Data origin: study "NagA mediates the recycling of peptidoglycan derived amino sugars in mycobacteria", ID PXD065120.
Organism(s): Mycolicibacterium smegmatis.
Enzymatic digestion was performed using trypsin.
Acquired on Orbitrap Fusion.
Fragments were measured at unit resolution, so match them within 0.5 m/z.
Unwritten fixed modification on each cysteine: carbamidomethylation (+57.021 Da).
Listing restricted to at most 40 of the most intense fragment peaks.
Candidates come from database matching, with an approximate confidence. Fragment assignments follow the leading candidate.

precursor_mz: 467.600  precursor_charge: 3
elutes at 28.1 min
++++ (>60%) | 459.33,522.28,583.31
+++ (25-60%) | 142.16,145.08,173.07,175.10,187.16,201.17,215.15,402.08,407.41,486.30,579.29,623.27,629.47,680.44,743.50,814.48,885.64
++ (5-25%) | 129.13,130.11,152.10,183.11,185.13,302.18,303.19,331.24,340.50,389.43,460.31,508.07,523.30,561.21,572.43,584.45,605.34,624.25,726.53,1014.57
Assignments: y2 +RK = 303.19; y2++ = 152.10; y4 +GV = 459.33; y5 +I = 572.43; y6 +G = 629.47; y7 +N = 743.50; y8 +A = 814.48; y9 +A = 885.64; y10 +E = 1014.57; y10++ = 508.07; b2 +LT = 215.15; y1-H2O = 129.13; a2 = 187.16; y4 13C = 460.31
Interpretation: LTTAEAANGIGVRK (confidence 99%)
PTMs: none
Formula: C59H105N19O20
Calculated monoisotopic mass: 1399.7783 Da
Bonds covered: 9 of 13
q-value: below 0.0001
Taxon: Mycolicibacterium smegmatis
Observed mass: 1399.778 Da
Residues the ladder does not order: L1-T2, T3-A4, G11-V12, R13-K14